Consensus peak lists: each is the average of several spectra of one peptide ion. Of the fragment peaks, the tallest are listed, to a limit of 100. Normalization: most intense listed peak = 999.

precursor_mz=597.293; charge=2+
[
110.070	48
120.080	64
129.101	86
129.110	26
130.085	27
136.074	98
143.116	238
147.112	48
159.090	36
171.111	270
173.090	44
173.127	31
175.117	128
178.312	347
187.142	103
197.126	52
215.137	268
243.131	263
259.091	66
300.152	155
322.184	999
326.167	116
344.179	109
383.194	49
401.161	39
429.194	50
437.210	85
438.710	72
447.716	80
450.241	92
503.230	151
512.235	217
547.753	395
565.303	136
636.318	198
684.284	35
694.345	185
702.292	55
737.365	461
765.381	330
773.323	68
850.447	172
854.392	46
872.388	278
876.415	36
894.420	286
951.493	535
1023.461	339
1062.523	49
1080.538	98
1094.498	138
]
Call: VAEEAEKDFR, probability 0.99
PTMs: none | Elemental formula: C51H80N14O19 | Calculated mass: 1192.5724 Da | Residues whose order the peaks leave open: none
Peak assignments:
ion	m/z
imm. F	120.080
imm. R	129.110
a2	143.116
b2	171.111
y1	175.117
internal EE	259.091
b3	300.152
y2	322.184
y6++	383.194
internal AEEA	401.161
b4	429.194
y3	437.210
y7-H2O++	438.710
y7++	447.716
y8-H2O++	503.230
y8++	512.235
y9++	547.753
y4	565.303
y5	694.345
y6	765.381
b8	872.388
y7-H2O	876.415
y7	894.420
y8	1023.461
y9	1094.498

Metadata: The analysed material came from Escherichia coli. The experiment used HCD for fragmentation.